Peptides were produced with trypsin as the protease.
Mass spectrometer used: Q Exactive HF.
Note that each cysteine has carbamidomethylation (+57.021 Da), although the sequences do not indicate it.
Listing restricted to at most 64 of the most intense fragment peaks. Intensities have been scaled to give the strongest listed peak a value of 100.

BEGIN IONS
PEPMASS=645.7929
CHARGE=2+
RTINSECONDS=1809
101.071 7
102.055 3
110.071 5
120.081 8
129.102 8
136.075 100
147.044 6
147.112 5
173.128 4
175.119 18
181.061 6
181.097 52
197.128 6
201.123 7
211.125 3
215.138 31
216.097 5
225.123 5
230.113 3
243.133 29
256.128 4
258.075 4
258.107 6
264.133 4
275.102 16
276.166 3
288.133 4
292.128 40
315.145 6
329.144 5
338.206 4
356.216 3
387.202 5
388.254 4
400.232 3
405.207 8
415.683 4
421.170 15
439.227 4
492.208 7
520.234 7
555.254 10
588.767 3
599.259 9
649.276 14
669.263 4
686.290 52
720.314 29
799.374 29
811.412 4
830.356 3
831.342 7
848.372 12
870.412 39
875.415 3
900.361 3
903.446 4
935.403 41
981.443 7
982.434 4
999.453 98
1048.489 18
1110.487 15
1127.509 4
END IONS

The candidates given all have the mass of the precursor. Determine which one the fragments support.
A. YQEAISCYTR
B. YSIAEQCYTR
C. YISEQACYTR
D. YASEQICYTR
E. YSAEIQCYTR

A, peptide YQEAISCYTR. Matched fragment ions of the b and y series: 12 for A, 5 for B, 5 for C, 5 for D and 5 for E.

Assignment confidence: high, 99%
Matched peaks: [(175.119, "y1+"), (276.166, "y2+"), (439.227, "y3+"), (599.259, "y4+"), (686.290, "y5+"), (799.374, "y6+"), (870.412, "y7+"), (999.453, "y8+"), (1127.509, "y9+"), (292.128, "b2+"), (421.170, "b3+"), (492.208, "b4+"), (669.263, "y5-NH3+"), (981.443, "y8-H2O+"), (982.434, "y8-NH3+"), (1110.487, "y9-NH3+"), (555.254, "y9-H2O++"), (275.102, "b2-NH3+"), (264.133, "a2+"), (173.128, "internal-IS-CO"), (201.123, "internal-IS"), (230.113, "internal-QE-CO"), (258.107, "internal-QE"), (329.144, "internal-QEA"), (101.071, "Q immonium"), (102.055, "E immonium"), (136.075, "Y immonium")]
Apparently also in the isolation window: ELLSQAEDTER/2 at m/z 645.81, with b2+ 243.133, b3+ 356.216, y3+ 405.207, y4+ 520.234, y5+ 649.276, y6+ 720.314, y7+ 848.372, y8+ 935.403, y9+ 1048.489